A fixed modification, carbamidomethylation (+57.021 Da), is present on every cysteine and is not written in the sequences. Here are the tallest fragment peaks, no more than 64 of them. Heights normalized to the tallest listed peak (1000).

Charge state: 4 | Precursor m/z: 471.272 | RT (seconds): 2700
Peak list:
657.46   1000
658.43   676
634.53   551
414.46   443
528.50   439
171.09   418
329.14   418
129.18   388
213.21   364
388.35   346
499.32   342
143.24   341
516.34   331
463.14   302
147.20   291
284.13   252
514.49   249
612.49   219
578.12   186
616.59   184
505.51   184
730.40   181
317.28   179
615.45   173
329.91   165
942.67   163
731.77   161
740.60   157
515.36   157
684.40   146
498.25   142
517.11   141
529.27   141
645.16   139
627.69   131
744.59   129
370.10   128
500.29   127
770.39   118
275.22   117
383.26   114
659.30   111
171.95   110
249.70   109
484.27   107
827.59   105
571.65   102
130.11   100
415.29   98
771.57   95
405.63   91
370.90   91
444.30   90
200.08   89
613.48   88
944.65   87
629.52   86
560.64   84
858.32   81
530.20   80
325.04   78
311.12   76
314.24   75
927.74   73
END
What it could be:
  KAVAELKSDIPDVQAGIK (99%)
Molecular formula: C83H144N22O27; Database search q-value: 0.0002; Precursor neutral mass: 1881.059 Da
Fragment annotation:
* 129.18 = y1-H2O
* 147.20 = y1
* 317.28 = y3
* 388.35 = y4
* 414.46 = b8^2 or y8^2
* 499.32 = b5
* 500.29 = b5 13C
* 516.34 = y5
* 528.50 = y10^2 or b10^2
* 612.49 = b6
* 613.48 = b6 13C
* 615.45 = y6
* 634.53 = b12^2
* 730.40 = y7
* 740.60 = b7
* 827.59 = b8 or y8
* 942.67 = b9

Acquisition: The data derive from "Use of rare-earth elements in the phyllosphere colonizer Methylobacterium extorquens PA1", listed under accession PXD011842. The sample derives from Methylorubrum extorquens PA1. Sample details: strain: PA1; material: bacterial cells. Digestion: trypsin. For these measurements the instrument was Orbitrap Fusion and fragmentation was done by HCD. MS2 resolution: low (0.5 m/z tolerance).